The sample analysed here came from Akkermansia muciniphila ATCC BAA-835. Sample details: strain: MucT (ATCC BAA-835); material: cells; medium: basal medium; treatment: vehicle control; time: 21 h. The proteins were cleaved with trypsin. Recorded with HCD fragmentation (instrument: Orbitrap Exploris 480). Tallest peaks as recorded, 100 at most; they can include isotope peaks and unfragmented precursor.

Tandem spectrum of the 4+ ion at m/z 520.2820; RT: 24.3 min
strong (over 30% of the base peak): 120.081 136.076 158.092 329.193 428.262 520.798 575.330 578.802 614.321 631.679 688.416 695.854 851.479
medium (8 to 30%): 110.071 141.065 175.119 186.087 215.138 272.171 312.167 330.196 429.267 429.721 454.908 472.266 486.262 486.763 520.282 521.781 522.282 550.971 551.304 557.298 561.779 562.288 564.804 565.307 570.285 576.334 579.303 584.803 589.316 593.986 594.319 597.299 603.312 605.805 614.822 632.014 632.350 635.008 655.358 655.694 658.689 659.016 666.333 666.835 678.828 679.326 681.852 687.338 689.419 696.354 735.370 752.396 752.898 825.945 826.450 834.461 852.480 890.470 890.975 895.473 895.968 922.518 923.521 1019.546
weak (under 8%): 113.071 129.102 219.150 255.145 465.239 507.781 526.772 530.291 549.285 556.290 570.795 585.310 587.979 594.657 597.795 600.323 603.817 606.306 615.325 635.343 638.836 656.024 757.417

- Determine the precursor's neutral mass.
  Mass (neutral) 2077.099 Da, computed as (m/z − 1.00728) × 4.

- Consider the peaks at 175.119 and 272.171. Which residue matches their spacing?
  The peaks are 97.052 apart, matching proline (P) with residue mass 97.053.

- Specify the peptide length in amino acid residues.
  The peptide has 18 residues.

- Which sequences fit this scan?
    NAIEHNRLAHAYLFVGPR [99%]

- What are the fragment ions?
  {"110.071": "Imm-H", "120.081": "Imm-F", "136.076": "Imm-Y", "158.092": "a2", "175.119": "y1", "186.087": "b2", "255.145": "y2-NH3", "272.171": "y2", "312.167": "y3-NH3", "329.193": "y3", "330.196": "y3 13C", "428.262": "y4", "429.267": "y4 13C", "520.282": "prec++++", "530.291": "y9++", "550.971": "y14+++", "551.304": "y14+++ 13C", "557.298": "y10-NH3++", "570.285": "b10-NH3++", "575.330": "y5", "576.334": "y5 13C", "578.802": "b10++", "579.303": "b10++ 13C", "593.986": "y15+++", "594.319": "y15+++ 13C", "594.657": "y15+++ 13C2", "605.805": "b11-NH3++", "606.306": "b11-NH3++ 13C", "614.321": "b11++", "614.822": "b11++ 13C", "615.325": "b11++ 13C2", "631.679": "y16+++", "632.014": "y16+++ 13C", "632.350": "y16+++ 13C2", "655.358": "y17+++", "655.694": "y17+++ 13C", "656.024": "y17+++ 13C2", "687.338": "b12-NH3++", "688.416": "y6", "689.419": "y6 13C", "695.854": "b12++", "696.354": "b12++ 13C", "752.396": "b13++", "752.898": "b13++ 13C", "757.417": "y13++", "825.945": "y14++", "826.450": "y14++ 13C", "851.479": "y7", "852.480": "y7 13C", "890.470": "y15++", "890.975": "y15++ 13C", "922.518": "y8", "923.521": "y8 13C", "1019.546": "b9"}

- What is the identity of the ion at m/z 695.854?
  m/z 695.854 is due to b12++, that is, the first 12 residues (NAIEHNRLAHAY), charge 2+.